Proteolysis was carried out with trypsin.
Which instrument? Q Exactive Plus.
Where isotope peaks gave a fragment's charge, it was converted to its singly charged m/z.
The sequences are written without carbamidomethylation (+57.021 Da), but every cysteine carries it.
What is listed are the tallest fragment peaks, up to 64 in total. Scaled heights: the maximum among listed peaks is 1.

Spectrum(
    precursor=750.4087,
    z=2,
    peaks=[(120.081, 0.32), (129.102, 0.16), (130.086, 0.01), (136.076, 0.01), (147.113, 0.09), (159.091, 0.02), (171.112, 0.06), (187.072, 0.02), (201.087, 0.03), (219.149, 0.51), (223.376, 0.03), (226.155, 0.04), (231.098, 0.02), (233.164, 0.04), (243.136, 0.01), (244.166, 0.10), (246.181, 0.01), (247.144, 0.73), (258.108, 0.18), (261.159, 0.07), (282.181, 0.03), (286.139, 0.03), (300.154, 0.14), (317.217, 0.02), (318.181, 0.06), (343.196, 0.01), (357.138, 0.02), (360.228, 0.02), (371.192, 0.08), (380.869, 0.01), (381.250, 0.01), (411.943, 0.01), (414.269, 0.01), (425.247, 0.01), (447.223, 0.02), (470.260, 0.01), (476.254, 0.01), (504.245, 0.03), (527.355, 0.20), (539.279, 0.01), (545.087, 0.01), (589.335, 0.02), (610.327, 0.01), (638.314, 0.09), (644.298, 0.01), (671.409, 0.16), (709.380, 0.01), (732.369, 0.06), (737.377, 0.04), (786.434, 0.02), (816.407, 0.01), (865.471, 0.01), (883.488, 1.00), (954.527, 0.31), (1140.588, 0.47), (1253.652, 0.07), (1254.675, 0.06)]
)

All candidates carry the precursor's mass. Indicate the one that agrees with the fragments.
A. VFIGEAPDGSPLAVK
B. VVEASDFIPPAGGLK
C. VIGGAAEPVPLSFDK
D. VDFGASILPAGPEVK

Best fit: A
b and y ions matched to peaks: 11 for A, 2 for B, 1 for C and 2 for D.

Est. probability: 0.99
Interpreted peaks:
147.113  y1
246.181  y2
317.217  y3
527.355  y5
671.409  y7
786.434  y8
883.488  y9
954.527  y10
1140.588  y12
247.144  b2
360.228  b3
129.102  y1-H2O
130.086  y1-NH3
865.471  y9-H2O
219.149  a2
171.112  internal-IG
187.072  internal-GE
201.087  internal-EA
233.164  internal-FI-CO
258.108  internal-GEA
261.159  internal-FI
282.181  internal-PLA
300.154  internal-IGE
318.181  internal-FIG
357.138  internal-PDGS
371.192  internal-IGEA
381.250  internal-PLAV
447.223  internal-FIGE
120.081  imm. F